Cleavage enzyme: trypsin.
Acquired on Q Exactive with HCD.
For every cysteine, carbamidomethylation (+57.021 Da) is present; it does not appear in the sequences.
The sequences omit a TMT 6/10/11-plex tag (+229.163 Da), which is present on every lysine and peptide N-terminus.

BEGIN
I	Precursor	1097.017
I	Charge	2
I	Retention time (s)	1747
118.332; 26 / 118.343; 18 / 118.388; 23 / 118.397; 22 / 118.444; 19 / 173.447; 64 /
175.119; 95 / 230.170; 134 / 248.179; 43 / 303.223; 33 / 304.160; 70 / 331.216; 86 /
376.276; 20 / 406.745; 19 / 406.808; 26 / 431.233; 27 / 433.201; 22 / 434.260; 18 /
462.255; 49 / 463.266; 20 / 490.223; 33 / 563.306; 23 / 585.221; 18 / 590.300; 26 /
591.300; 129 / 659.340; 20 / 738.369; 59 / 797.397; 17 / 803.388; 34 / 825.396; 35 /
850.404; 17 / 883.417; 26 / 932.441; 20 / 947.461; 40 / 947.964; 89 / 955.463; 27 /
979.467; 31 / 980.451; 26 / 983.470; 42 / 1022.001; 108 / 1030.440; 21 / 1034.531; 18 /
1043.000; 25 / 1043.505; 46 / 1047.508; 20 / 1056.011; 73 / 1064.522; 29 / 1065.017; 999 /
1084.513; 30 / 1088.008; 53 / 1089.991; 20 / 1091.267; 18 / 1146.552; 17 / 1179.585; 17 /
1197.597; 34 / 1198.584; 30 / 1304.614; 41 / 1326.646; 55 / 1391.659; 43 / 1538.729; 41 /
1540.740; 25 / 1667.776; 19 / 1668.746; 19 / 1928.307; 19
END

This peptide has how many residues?
The peptide has 17 residues.

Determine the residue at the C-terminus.
R, arginine.

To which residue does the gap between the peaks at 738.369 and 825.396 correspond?
A gap of 87.027 fits serine (S), residue mass 87.032.

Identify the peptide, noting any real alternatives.
TMEFSGTTIESLSM(+15.99)EER [99%]

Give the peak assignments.
175.119 -> y1; 230.170 -> whole tag; 303.223 -> a1; 304.160 -> y2; 331.216 -> b1; 433.201 -> y3; 434.260 -> a2; 462.255 -> b2; 563.306 -> a3; 591.300 -> b3; 738.369 -> b4; 803.388 -> y7-CH4SO; 825.396 -> b5; 983.470 -> b7; 1065.017 -> precursor-CH4SO++; 1084.513 -> b8; 1088.008 -> precursor-H2O++; 1146.552 -> y10-CH4SO; 1179.585 -> b9-H2O; 1197.597 -> b9; 1326.646 -> b10; 1391.659 -> y13-CH4SO; 1538.729 -> y14-CH4SO; 1667.776 -> y15-CH4SO

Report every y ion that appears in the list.
y1, y2 and y3.